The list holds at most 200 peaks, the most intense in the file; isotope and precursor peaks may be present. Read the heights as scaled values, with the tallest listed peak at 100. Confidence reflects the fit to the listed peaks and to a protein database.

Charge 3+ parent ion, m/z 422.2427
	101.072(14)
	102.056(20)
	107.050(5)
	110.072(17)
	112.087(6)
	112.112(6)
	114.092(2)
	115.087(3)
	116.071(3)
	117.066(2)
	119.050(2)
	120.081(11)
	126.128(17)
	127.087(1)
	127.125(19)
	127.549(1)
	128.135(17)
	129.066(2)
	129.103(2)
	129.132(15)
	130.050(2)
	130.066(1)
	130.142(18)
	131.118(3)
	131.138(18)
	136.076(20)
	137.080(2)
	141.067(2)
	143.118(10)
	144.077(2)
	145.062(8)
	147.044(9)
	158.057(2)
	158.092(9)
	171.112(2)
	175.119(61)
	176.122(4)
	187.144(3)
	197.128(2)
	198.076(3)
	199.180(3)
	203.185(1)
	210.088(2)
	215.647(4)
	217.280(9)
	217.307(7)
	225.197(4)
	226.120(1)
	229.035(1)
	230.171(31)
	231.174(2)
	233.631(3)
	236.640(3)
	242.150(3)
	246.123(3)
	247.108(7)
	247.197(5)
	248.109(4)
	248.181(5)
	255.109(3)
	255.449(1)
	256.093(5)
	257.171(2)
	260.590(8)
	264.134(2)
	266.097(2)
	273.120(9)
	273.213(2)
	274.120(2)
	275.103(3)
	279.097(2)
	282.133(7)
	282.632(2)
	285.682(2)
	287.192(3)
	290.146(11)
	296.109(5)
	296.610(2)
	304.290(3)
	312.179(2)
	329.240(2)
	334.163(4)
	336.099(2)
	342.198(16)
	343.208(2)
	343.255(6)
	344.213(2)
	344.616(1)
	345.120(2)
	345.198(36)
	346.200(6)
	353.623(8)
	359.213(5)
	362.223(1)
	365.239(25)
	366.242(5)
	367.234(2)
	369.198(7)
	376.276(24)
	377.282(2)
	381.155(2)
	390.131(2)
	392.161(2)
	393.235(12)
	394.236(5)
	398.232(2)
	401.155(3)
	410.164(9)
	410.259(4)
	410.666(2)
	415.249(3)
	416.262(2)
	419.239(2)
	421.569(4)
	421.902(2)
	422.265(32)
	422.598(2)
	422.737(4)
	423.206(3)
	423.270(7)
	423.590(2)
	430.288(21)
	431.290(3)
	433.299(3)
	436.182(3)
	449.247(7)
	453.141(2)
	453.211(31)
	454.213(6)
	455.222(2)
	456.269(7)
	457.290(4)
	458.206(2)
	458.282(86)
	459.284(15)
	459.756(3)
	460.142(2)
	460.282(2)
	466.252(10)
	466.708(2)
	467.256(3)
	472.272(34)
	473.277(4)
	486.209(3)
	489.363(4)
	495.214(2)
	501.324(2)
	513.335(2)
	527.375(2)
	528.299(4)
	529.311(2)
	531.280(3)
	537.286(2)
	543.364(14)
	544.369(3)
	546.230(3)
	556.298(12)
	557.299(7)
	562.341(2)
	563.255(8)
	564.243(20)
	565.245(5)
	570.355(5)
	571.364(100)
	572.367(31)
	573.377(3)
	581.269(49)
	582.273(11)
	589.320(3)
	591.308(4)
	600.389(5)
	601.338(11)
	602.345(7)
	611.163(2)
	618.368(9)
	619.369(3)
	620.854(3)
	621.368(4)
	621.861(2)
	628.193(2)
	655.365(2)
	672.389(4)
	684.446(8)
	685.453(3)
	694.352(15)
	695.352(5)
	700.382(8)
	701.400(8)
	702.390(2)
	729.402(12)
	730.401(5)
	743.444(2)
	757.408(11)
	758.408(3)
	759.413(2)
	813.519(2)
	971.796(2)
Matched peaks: 175.119 (y1 +R) | 290.146 (y2 +D) | 453.211 (y3 +Y) | 581.269 (y4 +Q) | 694.352 (y5 +I) | 345.198 (b1 +[TMT6plex]-D) | 458.282 (b2 +I) | 571.364 (b3 +L) | 684.446 (b4 +I) | 158.092 (y1-NH3) | 273.120 (y2-NH3) | 436.182 (y3-NH3) | 563.255 (y4-H2O) | 564.243 (y4-NH3) | 282.133 (y4-H2O²⁺) | 430.288 (a2) | 242.150 (int IQ) | 279.097 (int YD) | 101.072 (immonium Q) | 112.087 (immonium R-NH3) | 136.076 (immonium Y) | 230.171 (cleaved tag) | 126.128 (reporter ion) | 127.125 (reporter ion) | 128.135 (reporter ion) | 129.132 (reporter ion) | 130.142 (reporter ion) | 131.138 (reporter ion) | 137.080 (immonium Y+i) | 176.122 (y1+i) | 231.174 (cleaved tag+i) | 282.632 (y4-H2O²⁺+i) | 346.200 (b1+i) | 431.290 (a2+i) | 454.213 (y3+i) | 459.284 (b2+i) | 565.245 (y4-NH3+i) | 572.367 (b3+i) | 582.273 (y4+i) | 685.453 (b4+i) | 695.352 (y5+i)
Top hit: [TMT6plex]-DILIQYDR (0.99)
PTMs: a TMT 6/10/11-plex tag on the N-terminus | Formula: C54[13C]4H94N13[15N]O17 | Theoretical neutral mass: 1263.7026 Da | Observed mass: 1263.706 Da | Residues the ladder does not order: none

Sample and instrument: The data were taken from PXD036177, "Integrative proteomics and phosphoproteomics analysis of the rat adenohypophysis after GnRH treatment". The sample was obtained from Rattus norvegicus. The sample: material: adenohypophysis; multiplexed conditions: negative control and GnRH (gonadorelin) treated. The digest was prepared with trypsin. Run on Q Exactive HF, fragmented with HCD.